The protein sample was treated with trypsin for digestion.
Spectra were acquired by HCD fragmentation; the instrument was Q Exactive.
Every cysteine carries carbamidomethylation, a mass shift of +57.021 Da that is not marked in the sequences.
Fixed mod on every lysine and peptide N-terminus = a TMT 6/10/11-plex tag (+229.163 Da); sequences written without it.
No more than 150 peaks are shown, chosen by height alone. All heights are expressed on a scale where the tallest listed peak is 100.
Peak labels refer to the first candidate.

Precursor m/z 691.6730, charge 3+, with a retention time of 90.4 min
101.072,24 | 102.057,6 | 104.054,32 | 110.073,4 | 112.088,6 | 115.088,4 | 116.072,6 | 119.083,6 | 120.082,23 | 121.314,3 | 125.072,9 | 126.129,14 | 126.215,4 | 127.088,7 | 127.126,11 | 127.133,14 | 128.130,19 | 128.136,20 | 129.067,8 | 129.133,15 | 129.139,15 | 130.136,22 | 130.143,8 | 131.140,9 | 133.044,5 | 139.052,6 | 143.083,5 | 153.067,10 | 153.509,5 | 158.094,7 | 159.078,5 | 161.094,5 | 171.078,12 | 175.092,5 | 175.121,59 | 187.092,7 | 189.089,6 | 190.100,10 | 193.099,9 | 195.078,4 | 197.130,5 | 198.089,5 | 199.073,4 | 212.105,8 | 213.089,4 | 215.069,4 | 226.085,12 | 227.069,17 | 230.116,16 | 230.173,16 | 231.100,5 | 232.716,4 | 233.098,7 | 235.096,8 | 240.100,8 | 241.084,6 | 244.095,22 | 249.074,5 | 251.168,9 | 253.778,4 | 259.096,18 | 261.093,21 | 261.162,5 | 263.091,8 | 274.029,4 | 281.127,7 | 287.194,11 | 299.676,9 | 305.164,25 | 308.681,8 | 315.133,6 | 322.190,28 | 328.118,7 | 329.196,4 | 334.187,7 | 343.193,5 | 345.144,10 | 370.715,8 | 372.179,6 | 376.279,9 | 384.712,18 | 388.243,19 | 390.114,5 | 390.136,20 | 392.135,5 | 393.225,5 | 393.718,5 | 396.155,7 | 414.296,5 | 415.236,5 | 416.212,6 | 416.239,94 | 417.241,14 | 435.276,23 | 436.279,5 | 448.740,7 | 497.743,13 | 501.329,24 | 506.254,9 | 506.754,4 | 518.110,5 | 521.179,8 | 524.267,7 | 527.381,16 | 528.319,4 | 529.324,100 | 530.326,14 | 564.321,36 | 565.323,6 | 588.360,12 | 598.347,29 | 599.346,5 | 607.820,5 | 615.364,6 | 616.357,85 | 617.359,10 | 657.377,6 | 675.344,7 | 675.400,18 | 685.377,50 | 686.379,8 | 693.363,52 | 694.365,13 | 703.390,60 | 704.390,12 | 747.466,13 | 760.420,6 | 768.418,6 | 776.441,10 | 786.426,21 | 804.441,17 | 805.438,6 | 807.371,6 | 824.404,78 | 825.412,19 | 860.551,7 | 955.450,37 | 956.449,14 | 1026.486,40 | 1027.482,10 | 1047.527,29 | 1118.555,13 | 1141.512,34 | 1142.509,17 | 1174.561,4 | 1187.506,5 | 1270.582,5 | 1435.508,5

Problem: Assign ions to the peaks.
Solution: 175.121 y1; 322.190 y2; 435.276 y3; 564.321 y4; 693.363 y5; 824.404 y6; 955.450 y7; 1026.486 y8; 1141.512 y9; 287.194 b1; 416.239 b2; 529.324 b3; 616.357 b4; 703.390 b5; 804.441 b6; 1047.527 b8; 1118.555 b9; 158.094 y1-17; 305.164 y2-17; 598.347 b4-18; 685.377 b5-18; 786.426 b6-18; 388.243 a2; 501.329 a3; 588.360 a4; 675.400 a5; 776.441 a6; 161.094 internal-ST-28; 171.078 internal-ST-18; 189.089 internal-ST; 212.105 internal-TQ-18; 230.116 internal-TQ; 231.100 internal-EE-28; 233.098 internal-ME-28; 235.096 internal-MM-28; 241.084 internal-EE-18; 244.095 internal-QD; 259.096 internal-EE; 261.093 internal-ME; 261.162 internal-IF; 263.091 internal-MM; 315.133 internal-QDA; 345.144 internal-TQD; 372.179 internal-EEI; 390.136 internal-MEE; 392.135 internal-MME; 521.179 internal-MMEE; 101.072 imm(Q); 102.057 imm(E); 104.054 imm(M); 112.088 imm(R-17); 120.082 imm(F); 230.173 whole tag; 126.129 reporter ion; 127.126 reporter ion; 127.133 reporter ion; 128.130 reporter ion; 128.136 reporter ion; 129.133 reporter ion; 129.139 reporter ion; 130.136 reporter ion; 130.143 reporter ion; 131.140 reporter ion; 417.241 b2+i; 436.279 y3+i; 530.326 b3+i; 565.323 y4+i; 599.346 b4-18+i; 617.359 b4+i; 686.379 b5-18+i; 694.365 y5+i; 704.390 b5+i; 805.438 b6+i; 825.412 y6+i; 956.449 y7+i; 1027.482 y8+i; 1142.509 y9+i

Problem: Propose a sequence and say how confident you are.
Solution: GEISSTQDAMMEEIFR
Confidence: 99%
Could also be: -

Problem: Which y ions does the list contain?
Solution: y1, y2, y3, y4, y5, y6, y7, y8 and y9.

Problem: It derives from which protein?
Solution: Bleomycin hydrolase (Blmh, Q8R016, Mus musculus), residues 203 to 218.